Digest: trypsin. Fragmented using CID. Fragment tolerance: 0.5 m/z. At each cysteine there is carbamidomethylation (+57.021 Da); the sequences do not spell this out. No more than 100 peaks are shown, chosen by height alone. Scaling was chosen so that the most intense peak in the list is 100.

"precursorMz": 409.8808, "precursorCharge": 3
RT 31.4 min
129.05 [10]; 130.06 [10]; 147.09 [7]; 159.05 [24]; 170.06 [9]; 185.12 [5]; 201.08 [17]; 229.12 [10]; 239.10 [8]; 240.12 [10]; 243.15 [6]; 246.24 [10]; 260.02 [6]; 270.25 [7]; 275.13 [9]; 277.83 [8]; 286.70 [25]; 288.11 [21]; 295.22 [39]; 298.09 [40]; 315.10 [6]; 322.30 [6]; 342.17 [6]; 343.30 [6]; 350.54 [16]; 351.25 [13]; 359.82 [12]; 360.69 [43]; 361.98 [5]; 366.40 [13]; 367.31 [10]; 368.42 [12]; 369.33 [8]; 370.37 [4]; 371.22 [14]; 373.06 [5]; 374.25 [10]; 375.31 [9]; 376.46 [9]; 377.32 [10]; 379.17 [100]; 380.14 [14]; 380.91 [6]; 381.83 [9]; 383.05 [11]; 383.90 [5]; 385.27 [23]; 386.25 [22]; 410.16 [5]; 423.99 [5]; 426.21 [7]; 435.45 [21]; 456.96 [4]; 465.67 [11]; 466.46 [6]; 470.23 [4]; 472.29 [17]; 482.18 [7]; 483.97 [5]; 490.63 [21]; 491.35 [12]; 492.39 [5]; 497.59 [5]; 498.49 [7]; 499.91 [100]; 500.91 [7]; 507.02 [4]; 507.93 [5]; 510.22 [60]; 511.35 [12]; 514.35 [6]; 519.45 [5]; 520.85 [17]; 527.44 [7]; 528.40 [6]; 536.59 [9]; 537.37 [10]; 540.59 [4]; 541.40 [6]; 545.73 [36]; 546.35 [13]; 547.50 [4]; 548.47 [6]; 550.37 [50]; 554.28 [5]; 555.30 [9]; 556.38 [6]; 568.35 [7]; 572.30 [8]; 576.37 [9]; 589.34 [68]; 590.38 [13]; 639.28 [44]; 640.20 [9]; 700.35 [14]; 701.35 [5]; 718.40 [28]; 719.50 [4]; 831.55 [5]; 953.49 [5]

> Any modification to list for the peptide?
The answer is no.

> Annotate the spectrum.
y1 at 147.09 | y2 at 275.13 | y4 at 589.34 | y4^2 at 295.22 | y5 at 718.40 | y5^2 at 359.82 | y6 at 831.55 | y7^2 at 465.67 | y8^2 at 545.73 | b2 at 298.09 | b4 at 510.22 | b5 at 639.28 | b7 at 953.49 | b8^2 at 541.40 | y1-H2O at 129.05 | y1-NH3 at 130.06 | y3-H2O at 385.27 | y4-NH3 at 572.30 | b3-H2O at 379.17 | imm(W) at 159.05 | b3-H2O isotope at 380.14 | b4 isotope at 511.35 | y4 isotope at 590.38 | b5 isotope at 640.20 | y5 isotope at 719.50

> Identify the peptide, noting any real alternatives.
HCVLEWQKK (prob. 99%)

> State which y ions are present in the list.
y1, y2, y4, y5, y6, y7 and y8.

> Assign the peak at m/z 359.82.
m/z 359.82 is due to y5^2, that is, the last 5 residues (EWQKK), charge 2+.